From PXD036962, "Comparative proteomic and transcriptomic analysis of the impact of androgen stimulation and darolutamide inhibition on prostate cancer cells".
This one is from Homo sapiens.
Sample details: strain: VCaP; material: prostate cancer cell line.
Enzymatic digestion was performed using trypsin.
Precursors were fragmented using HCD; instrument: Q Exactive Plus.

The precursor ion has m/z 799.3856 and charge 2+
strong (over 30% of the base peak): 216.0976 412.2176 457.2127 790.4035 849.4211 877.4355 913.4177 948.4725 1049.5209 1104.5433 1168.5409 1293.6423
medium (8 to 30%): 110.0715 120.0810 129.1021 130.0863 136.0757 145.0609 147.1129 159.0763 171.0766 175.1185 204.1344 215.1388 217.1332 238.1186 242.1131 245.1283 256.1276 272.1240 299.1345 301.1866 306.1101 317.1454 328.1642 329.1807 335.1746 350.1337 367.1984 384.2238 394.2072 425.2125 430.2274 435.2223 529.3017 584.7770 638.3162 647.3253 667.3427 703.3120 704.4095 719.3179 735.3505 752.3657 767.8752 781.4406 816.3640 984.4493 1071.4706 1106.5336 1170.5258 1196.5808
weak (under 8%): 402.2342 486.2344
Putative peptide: SGALTPSAPPGPEM[Oxidation]NR
Confidence: high, 99%
Alternatives: -
Elemental formula: C66H108N20O24S | Error: +0.0 ppm | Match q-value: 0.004 | From protein: Protein transport protein Sec16A (SEC16A, O15027) | Location: 125-140 | Precursor neutral mass: 1596.757 Da | Peptide ends: one end was not made by the enzyme | Order not shown by the fragments: S1-G2, P6-S7, G11-N15
Peak assignments: {"y8": 913.4177, "y11": 1168.5409, "y11-CH4SO": 1104.5433, "y8++": 457.2127, "y8-CH4SO": 849.4211, "b3": 216.0976, "b5-H2O": 412.2176, "b5": 430.2274, "y1": 175.1185, "y7": 816.3640, "b4": 329.1807, "y11++": 584.7770, "y8-CH4SO++": 425.2125, "internal PSA": 256.1276, "a4": 301.1866, "b8-H2O": 667.3427, "y6": 719.3179, "internal PSA-H2O": 238.1186, "y7-CH4SO": 752.3657, "y9": 984.4493, "b2": 145.0609, "a5": 402.2342}